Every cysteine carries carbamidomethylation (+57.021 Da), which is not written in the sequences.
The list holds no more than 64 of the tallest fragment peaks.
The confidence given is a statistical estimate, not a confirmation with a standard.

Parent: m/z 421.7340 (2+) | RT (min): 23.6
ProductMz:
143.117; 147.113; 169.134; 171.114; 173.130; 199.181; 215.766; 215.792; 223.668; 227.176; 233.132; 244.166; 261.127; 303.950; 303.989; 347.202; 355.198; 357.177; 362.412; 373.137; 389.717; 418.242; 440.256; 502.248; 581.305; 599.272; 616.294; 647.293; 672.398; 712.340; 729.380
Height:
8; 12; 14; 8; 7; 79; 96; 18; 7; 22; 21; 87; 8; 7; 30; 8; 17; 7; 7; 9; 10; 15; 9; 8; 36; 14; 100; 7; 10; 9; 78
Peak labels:
147.113,y1
199.181,a2
227.176,b2
244.166,y2
355.198,y3-H2O
357.177,int LNE
373.137,int NEE
502.248,y4
599.272,y5-NH3
616.294,y5
729.380,y6
Peptide call: ILNEEPK
How sure: 99%
Alternatives: none close
Chemical formula: C37H63N9O13; Precursor error: -1.3 ppm; Explained intensity: 56%; Source protein: Rhodopsin kinase grk7a (grk7a, Q49HM9); Protein positions: 404-410; Protein's organism: Danio rerio; Precursor neutral mass: 841.453 Da

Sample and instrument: The sample was taken from Danio rerio. Experimental condition: material: photoreceptor outer segments (retina); genotype: bbs1 knockout; time: adult, 5 months; extract: sucrose gradient enriched outer segments. Protease: trypsin. Peptides were fragmented with HCD and the spectra were recorded on Q Exactive HF.